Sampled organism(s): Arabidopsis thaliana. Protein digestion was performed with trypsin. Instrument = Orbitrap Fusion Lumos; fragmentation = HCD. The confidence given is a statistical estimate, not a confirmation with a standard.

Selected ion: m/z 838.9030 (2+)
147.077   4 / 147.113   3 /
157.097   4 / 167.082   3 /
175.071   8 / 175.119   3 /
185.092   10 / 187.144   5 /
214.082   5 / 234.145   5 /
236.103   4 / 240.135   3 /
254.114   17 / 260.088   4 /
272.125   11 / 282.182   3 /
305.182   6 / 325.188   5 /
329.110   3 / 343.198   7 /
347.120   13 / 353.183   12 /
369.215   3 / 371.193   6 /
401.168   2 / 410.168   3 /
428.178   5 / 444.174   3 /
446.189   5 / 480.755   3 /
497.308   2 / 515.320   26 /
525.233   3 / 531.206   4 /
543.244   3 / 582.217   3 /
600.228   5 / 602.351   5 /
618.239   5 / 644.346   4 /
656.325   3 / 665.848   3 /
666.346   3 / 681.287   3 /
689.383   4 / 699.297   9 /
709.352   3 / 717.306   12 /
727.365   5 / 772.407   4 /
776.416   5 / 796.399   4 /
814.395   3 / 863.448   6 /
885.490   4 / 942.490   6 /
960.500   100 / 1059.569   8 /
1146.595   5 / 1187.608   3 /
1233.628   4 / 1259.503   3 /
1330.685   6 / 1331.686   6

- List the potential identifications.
    SSGDPSSVPSSSSPLASK (99%)

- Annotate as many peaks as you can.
  a2 at 147.08, y1 at 147.11, internal PS-CO at 157.10, internal PS-H2O at 167.08, b2 at 175.07, internal PS at 185.09, b3-H2O at 214.08, y2 at 234.15, internal PSS-H2O at 254.11, internal SGD at 260.09, internal PSS at 272.13, internal PLA at 282.18, y3 at 305.18, b4-H2O at 329.11, b4 at 347.12, internal SPLA at 369.22, internal PSSV at 371.19, b5 at 444.17, internal PSSSS at 446.19, y10²⁺ at 480.76, y5-H2O at 497.31, y5 at 515.32, b6 at 531.21, internal PSSSSP at 543.24, b7-H2O at 600.23, y6 at 602.35, b7 at 618.24, y14²⁺ at 665.85, y14²⁺+i at 666.35, y7 at 689.38, b8-H2O at 699.30, b8 at 717.31, y8 at 776.42, y9 at 863.45, y10-H2O at 942.49, y10 at 960.50, y11 at 1059.57, y12 at 1146.60, y13 at 1233.63, y14 at 1330.69, y14+i at 1331.69

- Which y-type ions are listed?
  y1, y2, y3, y5, y6, y7, y8, y9, y10, y11, y12, y13 and y14.